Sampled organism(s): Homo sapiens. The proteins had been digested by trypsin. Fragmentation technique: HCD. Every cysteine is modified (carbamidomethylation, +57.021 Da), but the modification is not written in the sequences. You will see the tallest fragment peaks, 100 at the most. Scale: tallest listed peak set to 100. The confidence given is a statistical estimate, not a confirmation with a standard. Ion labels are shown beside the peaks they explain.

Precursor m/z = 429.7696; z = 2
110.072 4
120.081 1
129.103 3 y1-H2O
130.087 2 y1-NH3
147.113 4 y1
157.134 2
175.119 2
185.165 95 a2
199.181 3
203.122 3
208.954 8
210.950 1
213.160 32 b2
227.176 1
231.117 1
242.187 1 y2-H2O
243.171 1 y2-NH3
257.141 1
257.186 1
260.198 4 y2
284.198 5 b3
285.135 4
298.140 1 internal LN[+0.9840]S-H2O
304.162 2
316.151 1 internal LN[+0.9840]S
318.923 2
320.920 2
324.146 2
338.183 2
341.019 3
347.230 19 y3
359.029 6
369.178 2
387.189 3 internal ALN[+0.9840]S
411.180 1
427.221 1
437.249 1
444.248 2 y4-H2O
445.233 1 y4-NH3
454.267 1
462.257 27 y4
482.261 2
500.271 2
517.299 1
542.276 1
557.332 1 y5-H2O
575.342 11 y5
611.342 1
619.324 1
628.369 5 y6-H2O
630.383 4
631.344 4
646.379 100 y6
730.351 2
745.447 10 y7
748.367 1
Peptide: LVALN[+0.9840]SLK
ID confidence: very high
Next best: none
Mods: deamidation on N5
Chemical formula: C39H71N9O12
Precursor mass error: +2.8 ppm
Intensity explained: 81%
Protein: Volume-regulated anion channel subunit LRRC8E (LRRC8E, Q6NSJ5)
Protein positions: 572-579
Protein's organism: Homo sapiens
Order taken from the database: none